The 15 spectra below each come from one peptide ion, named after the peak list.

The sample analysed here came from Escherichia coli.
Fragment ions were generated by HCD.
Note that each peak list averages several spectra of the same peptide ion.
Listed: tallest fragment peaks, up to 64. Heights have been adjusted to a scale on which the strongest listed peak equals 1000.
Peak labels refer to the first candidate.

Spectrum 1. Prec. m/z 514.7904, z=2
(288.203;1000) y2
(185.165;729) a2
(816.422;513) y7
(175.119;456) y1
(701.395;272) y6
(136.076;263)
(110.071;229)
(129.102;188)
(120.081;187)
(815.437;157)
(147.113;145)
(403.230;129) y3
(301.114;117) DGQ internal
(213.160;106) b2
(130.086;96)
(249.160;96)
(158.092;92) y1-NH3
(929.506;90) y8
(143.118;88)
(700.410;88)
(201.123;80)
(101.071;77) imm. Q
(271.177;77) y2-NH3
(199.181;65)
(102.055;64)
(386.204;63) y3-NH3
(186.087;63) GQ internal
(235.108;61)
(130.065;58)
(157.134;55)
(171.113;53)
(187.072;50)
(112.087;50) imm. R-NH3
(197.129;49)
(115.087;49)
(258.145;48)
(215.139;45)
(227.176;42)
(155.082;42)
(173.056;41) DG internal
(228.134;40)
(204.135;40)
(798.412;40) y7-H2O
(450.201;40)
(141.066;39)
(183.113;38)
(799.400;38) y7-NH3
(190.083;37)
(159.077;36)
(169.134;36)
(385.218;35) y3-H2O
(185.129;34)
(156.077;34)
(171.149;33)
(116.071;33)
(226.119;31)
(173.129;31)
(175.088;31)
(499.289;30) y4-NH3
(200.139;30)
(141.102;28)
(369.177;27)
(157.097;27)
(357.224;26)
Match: VIDGQIN[+0.9840]LR
Reliability: 0.99
PTMs: deamidation on N7

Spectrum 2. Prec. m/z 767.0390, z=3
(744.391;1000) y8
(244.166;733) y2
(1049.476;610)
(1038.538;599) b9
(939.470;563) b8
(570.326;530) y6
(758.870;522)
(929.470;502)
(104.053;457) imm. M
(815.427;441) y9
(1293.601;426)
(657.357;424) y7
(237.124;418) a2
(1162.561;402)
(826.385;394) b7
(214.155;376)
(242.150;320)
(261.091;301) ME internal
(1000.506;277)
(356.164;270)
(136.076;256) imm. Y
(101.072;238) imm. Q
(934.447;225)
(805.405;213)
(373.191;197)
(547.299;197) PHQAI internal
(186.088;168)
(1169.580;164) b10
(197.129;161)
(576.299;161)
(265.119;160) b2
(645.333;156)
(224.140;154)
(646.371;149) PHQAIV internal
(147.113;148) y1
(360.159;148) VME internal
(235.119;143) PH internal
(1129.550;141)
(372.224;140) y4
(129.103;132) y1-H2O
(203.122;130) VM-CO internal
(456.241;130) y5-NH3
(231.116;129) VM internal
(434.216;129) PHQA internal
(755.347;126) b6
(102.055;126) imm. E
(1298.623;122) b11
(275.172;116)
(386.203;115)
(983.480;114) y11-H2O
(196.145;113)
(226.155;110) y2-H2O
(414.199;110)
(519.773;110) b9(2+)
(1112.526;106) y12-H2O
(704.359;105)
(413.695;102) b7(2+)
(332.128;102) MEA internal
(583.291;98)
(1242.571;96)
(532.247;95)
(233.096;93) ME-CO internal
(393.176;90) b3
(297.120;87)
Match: TYQPHQAIVMEAN[+0.9840]ASSPTGAPK
Reliability: 0.99
PTMs: deamidation on N13

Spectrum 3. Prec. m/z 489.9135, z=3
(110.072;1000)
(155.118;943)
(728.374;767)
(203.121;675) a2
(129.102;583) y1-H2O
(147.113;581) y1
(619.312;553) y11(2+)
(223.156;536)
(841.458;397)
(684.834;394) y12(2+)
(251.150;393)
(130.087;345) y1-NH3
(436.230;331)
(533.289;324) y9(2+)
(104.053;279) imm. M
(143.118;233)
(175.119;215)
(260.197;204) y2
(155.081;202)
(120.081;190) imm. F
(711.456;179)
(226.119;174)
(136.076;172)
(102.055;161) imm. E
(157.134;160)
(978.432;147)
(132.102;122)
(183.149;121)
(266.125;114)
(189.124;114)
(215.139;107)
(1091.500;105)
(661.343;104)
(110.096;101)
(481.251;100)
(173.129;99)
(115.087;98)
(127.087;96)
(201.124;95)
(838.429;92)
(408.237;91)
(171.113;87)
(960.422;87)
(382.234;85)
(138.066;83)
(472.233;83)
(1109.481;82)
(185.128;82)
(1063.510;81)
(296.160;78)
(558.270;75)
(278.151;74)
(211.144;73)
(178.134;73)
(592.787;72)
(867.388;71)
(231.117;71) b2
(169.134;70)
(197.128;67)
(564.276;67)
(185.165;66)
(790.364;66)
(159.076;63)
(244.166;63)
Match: VMGDGERQFSTLK
Reliability: 0.90
PTMs: none

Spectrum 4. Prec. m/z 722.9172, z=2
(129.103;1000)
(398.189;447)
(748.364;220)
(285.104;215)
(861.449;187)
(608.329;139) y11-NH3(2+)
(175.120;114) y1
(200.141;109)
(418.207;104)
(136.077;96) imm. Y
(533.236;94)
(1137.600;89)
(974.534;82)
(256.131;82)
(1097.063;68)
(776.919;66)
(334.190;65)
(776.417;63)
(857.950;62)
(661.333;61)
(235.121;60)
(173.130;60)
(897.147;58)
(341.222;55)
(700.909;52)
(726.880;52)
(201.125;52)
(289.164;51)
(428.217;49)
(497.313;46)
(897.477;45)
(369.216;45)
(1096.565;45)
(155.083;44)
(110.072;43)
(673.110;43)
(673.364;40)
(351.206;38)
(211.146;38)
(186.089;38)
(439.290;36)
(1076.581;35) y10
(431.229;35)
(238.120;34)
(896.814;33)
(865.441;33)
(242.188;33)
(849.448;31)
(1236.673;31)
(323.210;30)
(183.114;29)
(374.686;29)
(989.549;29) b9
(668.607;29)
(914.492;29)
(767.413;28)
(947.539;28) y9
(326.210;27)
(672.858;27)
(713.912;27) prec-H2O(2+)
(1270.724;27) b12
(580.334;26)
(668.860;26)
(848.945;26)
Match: VLREGGIYTPALR
Reliability: 0.90
PTMs: none

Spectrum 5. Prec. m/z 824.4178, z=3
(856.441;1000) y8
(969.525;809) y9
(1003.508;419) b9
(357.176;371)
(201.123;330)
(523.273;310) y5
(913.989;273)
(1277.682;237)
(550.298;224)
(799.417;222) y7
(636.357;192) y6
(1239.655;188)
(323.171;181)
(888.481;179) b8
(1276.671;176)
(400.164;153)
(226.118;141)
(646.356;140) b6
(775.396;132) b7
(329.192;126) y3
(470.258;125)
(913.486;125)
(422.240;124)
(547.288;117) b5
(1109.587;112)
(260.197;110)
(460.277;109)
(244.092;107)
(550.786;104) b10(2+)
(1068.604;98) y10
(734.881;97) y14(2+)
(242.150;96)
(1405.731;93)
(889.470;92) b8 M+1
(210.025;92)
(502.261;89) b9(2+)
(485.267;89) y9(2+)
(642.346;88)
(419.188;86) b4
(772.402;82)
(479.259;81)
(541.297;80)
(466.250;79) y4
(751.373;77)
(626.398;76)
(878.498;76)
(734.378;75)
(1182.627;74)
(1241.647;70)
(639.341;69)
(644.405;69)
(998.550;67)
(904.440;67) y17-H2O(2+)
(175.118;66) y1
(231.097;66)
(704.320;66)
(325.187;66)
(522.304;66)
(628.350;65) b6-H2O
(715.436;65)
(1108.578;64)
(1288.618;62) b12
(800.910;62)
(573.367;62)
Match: VGFDKVEIDPMGN[+0.9840]VLGYIGHGPR
Reliability: 0.99
PTMs: deamidation on N13

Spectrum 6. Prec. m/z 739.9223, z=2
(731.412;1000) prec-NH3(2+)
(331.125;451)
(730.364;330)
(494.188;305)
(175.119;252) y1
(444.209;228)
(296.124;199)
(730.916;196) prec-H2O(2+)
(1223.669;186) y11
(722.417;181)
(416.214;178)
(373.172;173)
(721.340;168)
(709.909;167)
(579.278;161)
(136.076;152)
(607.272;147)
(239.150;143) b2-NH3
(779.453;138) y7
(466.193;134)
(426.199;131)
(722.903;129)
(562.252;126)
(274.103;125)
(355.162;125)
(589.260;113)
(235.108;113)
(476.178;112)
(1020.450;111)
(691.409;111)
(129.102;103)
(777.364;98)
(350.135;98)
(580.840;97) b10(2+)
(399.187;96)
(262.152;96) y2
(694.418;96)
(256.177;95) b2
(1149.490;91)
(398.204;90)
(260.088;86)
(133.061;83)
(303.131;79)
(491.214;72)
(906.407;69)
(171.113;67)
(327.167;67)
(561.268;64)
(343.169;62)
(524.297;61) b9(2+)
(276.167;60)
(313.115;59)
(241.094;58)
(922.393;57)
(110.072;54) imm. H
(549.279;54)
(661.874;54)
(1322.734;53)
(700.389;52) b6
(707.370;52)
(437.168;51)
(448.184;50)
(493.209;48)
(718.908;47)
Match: VRGVC[+57.0215]KPLHLGSR
Reliability: 0.99
PTMs: carbamidomethylation on C5

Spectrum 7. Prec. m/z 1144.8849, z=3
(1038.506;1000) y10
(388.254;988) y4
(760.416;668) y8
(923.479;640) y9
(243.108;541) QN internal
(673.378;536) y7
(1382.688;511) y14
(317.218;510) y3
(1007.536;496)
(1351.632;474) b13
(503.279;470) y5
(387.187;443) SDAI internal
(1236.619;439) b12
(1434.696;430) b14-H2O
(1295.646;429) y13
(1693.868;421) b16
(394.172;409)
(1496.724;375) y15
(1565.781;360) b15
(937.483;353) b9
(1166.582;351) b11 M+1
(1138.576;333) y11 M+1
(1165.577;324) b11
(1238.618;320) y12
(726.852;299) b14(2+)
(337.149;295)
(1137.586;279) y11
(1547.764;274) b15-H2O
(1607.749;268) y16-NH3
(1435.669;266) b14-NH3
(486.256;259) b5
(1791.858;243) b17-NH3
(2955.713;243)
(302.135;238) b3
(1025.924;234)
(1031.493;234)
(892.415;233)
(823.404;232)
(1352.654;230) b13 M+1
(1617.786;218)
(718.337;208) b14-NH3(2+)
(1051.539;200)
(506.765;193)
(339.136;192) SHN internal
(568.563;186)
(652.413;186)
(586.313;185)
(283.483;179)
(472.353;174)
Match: VSDAILSHNIDADTIQN[+0.9840]QNSGTVDYSGLDAGIK
Reliability: 0.85
Close rivals: VSDAILSHNIDADTIQNQN[+0.9840]SGTVDYSGLDAGIK (prob. 0.10)
Positional isomers that this scan does not fully resolve.
PTMs: deamidation on N17

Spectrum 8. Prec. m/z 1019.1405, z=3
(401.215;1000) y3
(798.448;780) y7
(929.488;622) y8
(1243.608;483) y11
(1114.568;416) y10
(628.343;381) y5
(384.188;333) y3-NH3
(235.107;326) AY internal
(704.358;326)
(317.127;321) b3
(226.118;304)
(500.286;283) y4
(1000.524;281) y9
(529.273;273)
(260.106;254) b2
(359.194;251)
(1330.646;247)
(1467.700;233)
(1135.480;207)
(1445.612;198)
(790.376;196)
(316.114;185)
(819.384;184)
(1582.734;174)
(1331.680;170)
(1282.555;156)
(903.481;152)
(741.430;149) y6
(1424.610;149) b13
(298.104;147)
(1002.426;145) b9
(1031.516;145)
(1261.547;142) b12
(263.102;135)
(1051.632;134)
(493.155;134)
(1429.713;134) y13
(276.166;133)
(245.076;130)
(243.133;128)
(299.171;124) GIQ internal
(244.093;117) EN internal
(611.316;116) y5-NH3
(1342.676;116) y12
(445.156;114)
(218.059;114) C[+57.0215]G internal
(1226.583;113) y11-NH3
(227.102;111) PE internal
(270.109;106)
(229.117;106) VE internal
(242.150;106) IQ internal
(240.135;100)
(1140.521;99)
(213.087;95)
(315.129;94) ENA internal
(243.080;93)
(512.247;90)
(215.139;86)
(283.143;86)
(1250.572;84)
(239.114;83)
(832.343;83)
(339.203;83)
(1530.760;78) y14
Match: VC[+57.0215]GIC[+57.0215]GFAHSTAYTTSVENAMGIQVPER
Reliability: 0.99
PTMs: carbamidomethylation on C2 and carbamidomethylation on C5

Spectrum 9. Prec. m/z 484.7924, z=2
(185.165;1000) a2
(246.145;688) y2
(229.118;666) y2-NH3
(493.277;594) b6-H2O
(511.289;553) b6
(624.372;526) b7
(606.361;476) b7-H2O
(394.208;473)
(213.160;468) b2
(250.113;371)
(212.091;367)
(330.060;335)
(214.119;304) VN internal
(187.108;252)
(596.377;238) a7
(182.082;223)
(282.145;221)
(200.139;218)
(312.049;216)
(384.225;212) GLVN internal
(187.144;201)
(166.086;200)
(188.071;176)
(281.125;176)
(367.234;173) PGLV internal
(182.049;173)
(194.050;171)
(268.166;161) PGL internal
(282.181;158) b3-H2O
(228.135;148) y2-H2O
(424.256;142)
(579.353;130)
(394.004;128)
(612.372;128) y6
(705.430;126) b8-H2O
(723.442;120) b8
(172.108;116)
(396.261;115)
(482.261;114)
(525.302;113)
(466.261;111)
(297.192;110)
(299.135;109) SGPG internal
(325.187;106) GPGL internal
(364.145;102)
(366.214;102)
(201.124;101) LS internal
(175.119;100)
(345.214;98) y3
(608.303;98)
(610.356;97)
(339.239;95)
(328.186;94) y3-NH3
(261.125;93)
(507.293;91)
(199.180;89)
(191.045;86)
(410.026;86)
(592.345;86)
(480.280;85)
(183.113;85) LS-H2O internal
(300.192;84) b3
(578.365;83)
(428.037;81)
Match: VLSGPGLVNL
Reliability: 0.99
PTMs: none

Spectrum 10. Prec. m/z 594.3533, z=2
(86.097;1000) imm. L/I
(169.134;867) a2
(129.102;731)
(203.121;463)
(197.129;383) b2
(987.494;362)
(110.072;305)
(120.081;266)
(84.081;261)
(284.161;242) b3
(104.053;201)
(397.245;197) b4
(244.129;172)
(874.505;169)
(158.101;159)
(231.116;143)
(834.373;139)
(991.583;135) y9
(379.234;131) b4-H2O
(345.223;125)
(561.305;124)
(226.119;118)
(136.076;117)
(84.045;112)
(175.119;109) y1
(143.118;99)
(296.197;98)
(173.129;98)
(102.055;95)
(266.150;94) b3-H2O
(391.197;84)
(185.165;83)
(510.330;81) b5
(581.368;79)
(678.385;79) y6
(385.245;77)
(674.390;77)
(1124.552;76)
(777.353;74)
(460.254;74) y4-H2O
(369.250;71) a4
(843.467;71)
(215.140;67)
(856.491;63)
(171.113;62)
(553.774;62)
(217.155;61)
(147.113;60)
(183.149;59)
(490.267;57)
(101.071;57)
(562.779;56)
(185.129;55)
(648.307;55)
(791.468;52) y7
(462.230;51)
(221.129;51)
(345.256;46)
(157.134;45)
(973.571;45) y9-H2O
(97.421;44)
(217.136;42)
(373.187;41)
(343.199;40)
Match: VPSLISLTTTR
Reliability: 0.99
PTMs: none

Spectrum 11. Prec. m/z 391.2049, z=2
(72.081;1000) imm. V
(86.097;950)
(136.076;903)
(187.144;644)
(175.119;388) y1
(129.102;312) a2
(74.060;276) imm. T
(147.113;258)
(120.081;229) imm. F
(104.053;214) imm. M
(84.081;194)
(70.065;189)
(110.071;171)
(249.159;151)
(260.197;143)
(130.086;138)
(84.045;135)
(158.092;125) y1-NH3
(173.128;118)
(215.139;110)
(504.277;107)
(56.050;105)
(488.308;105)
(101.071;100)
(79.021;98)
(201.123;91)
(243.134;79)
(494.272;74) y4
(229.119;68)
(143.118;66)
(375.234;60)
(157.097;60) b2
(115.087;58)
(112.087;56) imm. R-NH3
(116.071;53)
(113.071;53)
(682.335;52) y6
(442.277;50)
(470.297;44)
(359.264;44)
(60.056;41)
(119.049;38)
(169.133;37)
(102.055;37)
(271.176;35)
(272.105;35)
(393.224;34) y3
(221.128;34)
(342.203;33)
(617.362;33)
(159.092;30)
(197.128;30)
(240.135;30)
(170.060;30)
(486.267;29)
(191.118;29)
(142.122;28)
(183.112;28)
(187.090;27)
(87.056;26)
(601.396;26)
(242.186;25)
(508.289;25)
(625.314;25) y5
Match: VGMTFAR
Reliability: 0.99
PTMs: none

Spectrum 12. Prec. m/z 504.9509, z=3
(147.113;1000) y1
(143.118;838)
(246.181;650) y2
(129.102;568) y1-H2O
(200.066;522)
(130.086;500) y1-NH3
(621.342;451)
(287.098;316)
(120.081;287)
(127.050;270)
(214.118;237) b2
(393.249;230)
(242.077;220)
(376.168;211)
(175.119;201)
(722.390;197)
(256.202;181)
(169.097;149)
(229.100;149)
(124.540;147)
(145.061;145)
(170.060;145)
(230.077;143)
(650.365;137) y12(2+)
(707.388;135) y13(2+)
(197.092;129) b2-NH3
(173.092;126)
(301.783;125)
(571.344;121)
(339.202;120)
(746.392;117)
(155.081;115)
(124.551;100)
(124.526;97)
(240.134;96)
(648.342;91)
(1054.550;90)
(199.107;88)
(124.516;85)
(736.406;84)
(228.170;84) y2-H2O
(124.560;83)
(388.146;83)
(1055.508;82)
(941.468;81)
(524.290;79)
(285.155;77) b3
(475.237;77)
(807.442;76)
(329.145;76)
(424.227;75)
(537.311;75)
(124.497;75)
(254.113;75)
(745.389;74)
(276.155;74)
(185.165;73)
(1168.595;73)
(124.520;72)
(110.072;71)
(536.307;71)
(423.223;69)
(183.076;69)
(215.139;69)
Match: VNAVEREEVGALVK
Reliability: 0.90
PTMs: none

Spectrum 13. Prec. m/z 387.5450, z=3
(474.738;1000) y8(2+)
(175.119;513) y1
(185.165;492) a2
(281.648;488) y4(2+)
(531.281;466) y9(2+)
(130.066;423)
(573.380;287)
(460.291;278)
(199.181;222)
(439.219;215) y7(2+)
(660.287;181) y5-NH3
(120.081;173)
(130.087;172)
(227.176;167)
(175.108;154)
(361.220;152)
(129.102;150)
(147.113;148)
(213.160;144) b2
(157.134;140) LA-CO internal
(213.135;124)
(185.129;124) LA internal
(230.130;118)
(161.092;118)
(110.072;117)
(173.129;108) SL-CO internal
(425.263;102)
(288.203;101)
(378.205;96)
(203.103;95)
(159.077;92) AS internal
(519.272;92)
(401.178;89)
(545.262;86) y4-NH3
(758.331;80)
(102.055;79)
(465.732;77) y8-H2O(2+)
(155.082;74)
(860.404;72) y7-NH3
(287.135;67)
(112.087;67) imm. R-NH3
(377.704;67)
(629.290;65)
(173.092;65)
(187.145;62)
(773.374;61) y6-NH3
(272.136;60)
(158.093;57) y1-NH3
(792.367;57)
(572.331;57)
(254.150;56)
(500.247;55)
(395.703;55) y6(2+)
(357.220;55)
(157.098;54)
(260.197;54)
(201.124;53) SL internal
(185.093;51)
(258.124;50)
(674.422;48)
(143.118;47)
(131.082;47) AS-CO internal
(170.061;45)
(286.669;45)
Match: VLASLDAC[+57.0215]RR
Reliability: 0.99
PTMs: carbamidomethylation on C8

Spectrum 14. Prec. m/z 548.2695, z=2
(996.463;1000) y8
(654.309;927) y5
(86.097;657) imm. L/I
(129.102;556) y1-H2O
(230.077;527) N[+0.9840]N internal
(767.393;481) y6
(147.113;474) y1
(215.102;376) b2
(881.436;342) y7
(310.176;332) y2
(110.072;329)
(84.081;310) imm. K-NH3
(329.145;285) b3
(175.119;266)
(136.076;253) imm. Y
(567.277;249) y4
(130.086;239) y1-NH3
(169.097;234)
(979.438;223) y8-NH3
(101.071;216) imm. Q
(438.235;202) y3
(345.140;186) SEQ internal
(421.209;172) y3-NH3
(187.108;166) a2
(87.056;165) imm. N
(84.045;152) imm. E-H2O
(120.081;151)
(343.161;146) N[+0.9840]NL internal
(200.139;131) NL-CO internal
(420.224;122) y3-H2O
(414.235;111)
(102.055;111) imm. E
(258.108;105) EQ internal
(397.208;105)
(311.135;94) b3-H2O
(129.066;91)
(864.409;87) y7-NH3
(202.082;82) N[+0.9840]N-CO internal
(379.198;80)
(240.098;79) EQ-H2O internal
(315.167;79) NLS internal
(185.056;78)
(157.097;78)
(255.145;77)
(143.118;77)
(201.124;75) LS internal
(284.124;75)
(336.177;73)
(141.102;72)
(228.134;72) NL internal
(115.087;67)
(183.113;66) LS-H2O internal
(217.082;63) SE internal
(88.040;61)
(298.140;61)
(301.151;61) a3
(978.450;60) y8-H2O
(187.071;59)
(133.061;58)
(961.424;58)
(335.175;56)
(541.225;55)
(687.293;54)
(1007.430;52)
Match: VN[+0.9840]NLSEQYK
Reliability: 0.99
PTMs: deamidation on N2

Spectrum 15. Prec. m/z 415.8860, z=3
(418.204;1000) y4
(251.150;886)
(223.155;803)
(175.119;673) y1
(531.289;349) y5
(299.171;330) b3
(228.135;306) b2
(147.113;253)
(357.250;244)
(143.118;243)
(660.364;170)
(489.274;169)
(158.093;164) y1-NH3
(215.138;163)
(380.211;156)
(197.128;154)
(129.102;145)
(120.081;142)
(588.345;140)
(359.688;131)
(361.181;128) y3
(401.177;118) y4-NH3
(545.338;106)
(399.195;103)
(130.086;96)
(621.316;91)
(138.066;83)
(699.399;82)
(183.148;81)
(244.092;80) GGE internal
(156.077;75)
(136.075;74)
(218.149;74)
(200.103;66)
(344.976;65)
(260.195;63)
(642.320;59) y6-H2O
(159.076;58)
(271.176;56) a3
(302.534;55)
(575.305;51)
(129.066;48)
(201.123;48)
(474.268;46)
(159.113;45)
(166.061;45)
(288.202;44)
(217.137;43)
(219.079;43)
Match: VQAVSTELGGER
Reliability: 0.99
PTMs: none